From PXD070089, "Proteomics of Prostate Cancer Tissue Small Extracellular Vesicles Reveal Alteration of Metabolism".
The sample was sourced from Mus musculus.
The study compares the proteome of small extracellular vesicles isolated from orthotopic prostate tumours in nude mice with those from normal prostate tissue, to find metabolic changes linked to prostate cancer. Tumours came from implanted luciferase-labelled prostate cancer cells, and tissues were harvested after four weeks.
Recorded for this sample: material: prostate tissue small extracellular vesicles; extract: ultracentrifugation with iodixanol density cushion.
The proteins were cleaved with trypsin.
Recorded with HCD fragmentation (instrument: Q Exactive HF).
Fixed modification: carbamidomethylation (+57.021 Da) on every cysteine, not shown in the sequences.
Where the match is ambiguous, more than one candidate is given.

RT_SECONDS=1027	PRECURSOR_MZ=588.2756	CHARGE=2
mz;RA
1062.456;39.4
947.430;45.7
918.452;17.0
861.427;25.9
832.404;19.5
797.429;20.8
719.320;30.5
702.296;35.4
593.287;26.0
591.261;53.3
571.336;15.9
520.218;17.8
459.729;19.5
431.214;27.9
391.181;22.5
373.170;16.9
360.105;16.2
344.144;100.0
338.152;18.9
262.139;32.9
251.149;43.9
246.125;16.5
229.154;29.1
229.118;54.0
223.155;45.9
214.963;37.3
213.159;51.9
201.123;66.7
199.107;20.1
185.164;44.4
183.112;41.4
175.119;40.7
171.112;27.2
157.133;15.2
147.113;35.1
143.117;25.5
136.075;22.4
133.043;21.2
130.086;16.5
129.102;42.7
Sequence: LDDLQAEEDK (prob. 0.99)
Mods: none; Theoretical neutral mass: 1174.5354 Da; Precursor error: +1.1 ppm; Explained intensity: 47%; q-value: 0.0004; Measured neutral mass: 1174.537 Da; Order not fixed by the main ion series: A6-E7
Fragment assignments:
129.102: y1-H2O
130.086: y1-NH3
147.113: y1
201.123: a2
229.118: b2
262.139: y2
344.144: b3
373.170: y3-H2O
391.181: y3
591.261: y5
702.296: y6-NH3
719.320: y6
832.404: y7
947.430: y8
1062.456: y9